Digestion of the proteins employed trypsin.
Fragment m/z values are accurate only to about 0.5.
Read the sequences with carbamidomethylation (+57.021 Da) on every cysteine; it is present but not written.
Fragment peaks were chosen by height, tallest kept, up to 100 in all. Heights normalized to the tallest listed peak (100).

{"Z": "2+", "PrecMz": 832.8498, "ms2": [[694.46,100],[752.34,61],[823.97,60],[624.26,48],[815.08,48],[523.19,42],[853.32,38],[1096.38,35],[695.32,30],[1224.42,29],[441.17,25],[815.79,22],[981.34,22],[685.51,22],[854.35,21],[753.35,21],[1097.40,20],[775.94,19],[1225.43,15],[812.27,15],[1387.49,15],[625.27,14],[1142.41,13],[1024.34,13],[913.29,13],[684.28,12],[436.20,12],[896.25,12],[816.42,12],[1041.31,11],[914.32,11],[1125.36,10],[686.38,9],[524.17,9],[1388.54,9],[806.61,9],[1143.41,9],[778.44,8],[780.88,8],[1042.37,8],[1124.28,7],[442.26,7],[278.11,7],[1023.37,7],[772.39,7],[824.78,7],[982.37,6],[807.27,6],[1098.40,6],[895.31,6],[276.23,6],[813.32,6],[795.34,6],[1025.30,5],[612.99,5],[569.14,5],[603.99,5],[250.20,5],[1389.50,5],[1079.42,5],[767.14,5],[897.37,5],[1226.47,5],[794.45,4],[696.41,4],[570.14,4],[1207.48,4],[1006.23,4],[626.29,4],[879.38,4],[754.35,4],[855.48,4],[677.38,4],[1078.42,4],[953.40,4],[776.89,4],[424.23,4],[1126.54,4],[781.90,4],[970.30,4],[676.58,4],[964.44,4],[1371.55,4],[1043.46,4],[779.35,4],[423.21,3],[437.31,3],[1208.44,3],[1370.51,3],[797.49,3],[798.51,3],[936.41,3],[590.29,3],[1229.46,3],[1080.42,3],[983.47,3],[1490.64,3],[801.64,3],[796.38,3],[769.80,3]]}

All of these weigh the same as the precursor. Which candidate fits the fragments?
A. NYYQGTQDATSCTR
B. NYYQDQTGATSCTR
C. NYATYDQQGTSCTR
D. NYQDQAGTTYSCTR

NYYQDQTGATSCTR, choice B.

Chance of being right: 99%
Peak annotations:
a2: 250.20
y2: 276.23
b2: 278.11
b3-H2O: 423.21
b3-NH3: 424.23
y3: 436.20
y3 13C: 437.31
b3: 441.17
b3 13C: 442.26
y4: 523.19
y4 13C: 524.17
b4: 569.14
y5: 624.26
y5 13C: 625.27
b5: 684.28
y12^2+: 694.46
y7: 752.34
y7 13C: 753.35
y13^2+: 775.94
b6-NH3: 795.34
b6-NH3 13C: 796.38
b6: 812.27
b6 13C: 813.32
precursor-H2O^2+: 823.97
y8: 853.32
y8 13C: 854.35
b7-H2O: 895.31
b7-NH3: 896.25
b7-NH3 13C: 897.37
b7: 913.29
b8-NH3: 953.40
y9-NH3: 964.44
b8: 970.30
y9: 981.34
y9 13C: 982.37
b9-H2O: 1023.37
b9-NH3: 1024.34
b9-NH3 13C: 1025.30
b9: 1041.31
b9 13C: 1042.37
y10-H2O: 1078.42
y10-NH3: 1079.42
y10-NH3 13C: 1080.42
y10: 1096.38
y10 13C: 1097.40
b10-NH3: 1125.36
b10-NH3 13C: 1126.54
b10: 1142.41
b10 13C: 1143.41
y11-NH3: 1207.48
y11-NH3 13C: 1208.44
y11: 1224.42
y11 13C: 1225.43
b11: 1229.46
y12-NH3: 1370.51
b12-H2O: 1371.55
y12: 1387.49
y12 13C: 1388.54
b12: 1389.50
b13: 1490.64